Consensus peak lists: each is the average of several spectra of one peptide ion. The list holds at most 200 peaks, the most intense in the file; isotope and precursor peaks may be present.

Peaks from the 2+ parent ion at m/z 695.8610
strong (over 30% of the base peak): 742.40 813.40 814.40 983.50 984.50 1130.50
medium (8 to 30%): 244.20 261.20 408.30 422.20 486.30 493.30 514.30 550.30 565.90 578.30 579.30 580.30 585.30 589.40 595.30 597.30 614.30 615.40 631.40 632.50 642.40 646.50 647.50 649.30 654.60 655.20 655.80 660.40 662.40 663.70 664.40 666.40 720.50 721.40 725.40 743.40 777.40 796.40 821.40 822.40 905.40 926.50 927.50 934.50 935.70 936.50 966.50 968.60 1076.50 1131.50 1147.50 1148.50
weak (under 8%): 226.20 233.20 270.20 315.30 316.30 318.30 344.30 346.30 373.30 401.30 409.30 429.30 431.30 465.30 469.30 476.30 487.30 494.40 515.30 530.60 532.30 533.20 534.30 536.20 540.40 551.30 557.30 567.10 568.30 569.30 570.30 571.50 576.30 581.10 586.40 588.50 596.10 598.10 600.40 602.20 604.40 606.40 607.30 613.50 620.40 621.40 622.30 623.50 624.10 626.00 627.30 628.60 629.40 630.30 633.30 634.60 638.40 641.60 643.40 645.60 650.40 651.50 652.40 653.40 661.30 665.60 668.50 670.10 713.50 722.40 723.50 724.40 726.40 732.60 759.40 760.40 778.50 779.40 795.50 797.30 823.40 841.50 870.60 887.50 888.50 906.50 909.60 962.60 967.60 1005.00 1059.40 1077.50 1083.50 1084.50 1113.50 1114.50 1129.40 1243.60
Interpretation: M(+15.99)LFGLAQQGNAPK
P(correct): 0.99
Modifications: oxidation on M1; Calculated monoisotopic mass: 1389.7075 Da; Explained intensity: 53%; Backbone bonds with an ion: 11 of 12; Order not shown by the fragments: P12-K13
Fragment matches: 813.40 = y8 | 983.50 = y10 | 1130.50 = y11 | 742.40 = y7 | 814.40 = y8 13C | 984.50 = y10 13C | 1147.50 = b11 | 614.30 = y6 | 1131.50 = y11 13C | 486.30 = y5 | 408.30 = b3 | 565.90 = y11++ | 578.30 = b5 | 926.50 = y9 | 649.30 = b6 | 1148.50 = b11 13C | 550.30 = a5 | 934.50 = a9 | 743.40 = y7 13C | 244.20 = y2 | 905.40 = b8 | 777.40 = b7 | 796.40 = y8-NH3 | 261.20 = b2 | 597.30 = y6-NH3 | 1076.50 = b10 | 631.40 = b6-H2O | 927.50 = y9 13C | 966.50 = y10-NH3 | 615.40 = y6 13C | 579.30 = b5 13C | 233.20 = a2 | 650.40 = b6 13C | 487.30 = y5 13C | 906.50 = b8 13C | 1113.50 = y11-NH3 | 888.50 = b8-NH3 | 429.30 = y4 | 887.50 = b8-H2O | 778.50 = b7 13C | 1077.50 = b10 13C | 797.30 = y8-NH3 13C | 409.30 = b3 13C | 1243.60 = y12 | 759.40 = b7-H2O | 1114.50 = y11-NH3 13C

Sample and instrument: Sample from Escherichia coli. The technique used to fragment the peptides was CID. Fragment m/z values are accurate only to about 0.5.